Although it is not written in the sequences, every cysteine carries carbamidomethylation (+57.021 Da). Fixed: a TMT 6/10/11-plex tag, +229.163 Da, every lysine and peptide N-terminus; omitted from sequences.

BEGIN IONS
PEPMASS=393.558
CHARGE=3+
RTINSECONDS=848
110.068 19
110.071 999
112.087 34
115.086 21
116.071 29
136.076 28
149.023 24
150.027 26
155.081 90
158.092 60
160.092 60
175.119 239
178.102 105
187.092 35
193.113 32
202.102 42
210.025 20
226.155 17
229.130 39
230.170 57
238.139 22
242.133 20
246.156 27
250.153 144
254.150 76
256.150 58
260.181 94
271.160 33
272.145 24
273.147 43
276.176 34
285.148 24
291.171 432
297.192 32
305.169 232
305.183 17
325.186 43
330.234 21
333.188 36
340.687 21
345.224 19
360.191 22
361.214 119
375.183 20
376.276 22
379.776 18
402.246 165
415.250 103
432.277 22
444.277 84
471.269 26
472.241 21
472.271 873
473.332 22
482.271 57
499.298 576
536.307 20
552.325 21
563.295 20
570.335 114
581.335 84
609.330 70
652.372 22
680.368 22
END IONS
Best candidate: GAGGHAPGVAR 0.99
Mods: only the fixed ones | Molecular formula: C47[13C]4H84N17[15N]O14 | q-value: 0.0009 | Protein match: Heterogeneous nuclear ribonucleoprotein M (Hnrnpm, Q9D0E1) | Protein positions: 639-649 | Neutral mass: 1177.652 Da | Peptide ends: one end was not made by the enzyme | Order not fixed by the main ion series: G1-G3
Labelled peaks: 175.12 is y1 | 246.16 is y2 | 345.22 is y3 | 402.25 is y4 | 499.30 is y5 | 250.15 is y5++ | 570.34 is y6 | 415.25 is b3 | 472.27 is b4 | 609.33 is b5 | 305.17 is b5++ | 680.37 is b6 | 340.69 is b6++ | 158.09 is y1-NH3 | 229.13 is y2-NH3 | 193.11 is y4-NH3++ | 482.27 is y5-NH3 | 330.23 is a2 | 444.28 is a4 | 581.34 is a5 | 652.37 is a6 | 155.08 is int. PG | 254.15 is int. PGV | 325.19 is int. APGV | 110.07 is H immonium | 112.09 is R-NH3 immonium | 230.17 is cleaved tag

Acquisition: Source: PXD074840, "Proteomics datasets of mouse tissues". This one is from Mus musculus. Protein cleavage by trypsin. Precursors were fragmented using HCD; instrument: Orbitrap Exploris 240.